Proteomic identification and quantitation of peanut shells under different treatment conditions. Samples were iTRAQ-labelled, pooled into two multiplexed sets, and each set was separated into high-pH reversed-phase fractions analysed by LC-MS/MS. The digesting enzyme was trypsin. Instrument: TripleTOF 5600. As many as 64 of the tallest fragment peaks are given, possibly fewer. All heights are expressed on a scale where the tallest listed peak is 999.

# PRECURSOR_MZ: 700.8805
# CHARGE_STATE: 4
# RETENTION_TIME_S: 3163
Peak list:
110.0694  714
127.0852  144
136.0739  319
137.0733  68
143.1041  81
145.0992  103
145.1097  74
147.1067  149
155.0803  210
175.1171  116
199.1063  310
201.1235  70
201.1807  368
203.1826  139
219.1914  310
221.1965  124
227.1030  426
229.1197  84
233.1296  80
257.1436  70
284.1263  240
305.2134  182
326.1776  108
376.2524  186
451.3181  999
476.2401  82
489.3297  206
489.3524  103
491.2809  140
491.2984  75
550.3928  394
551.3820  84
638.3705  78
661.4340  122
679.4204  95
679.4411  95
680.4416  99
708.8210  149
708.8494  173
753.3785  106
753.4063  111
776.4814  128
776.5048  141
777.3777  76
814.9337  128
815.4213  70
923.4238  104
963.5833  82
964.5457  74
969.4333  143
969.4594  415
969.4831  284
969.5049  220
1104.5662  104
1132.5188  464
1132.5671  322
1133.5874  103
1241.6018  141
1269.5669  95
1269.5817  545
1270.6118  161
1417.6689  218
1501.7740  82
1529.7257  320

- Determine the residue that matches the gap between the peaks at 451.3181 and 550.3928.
  The match is valine (V): gap 99.0747, residue mass 99.0684.

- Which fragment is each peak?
  y1 (451.3181), y2 (550.3928), y3 (679.4204), y4 (776.4814), b1 (491.2984), b2 (638.3705), b3 (753.3785), b5 (969.4594), b6 (1132.5188), b7 (1269.5817), b8++ (708.8210), b9 (1529.7257), immonium H (110.0694), immonium Y (136.0739), cleaved tag (305.2134)

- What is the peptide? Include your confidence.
  [iTRAQ8plex]-WFDTN[Deamidated]YHFIVPELGPEVK[iTRAQ8plex] (98%)

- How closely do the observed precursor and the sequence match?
  theoretical_mz=700.8756; error=+7.0 ppm.

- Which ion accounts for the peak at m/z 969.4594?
  m/z 969.4594: b5, the first 5 residues (WFDTN), charge 1+.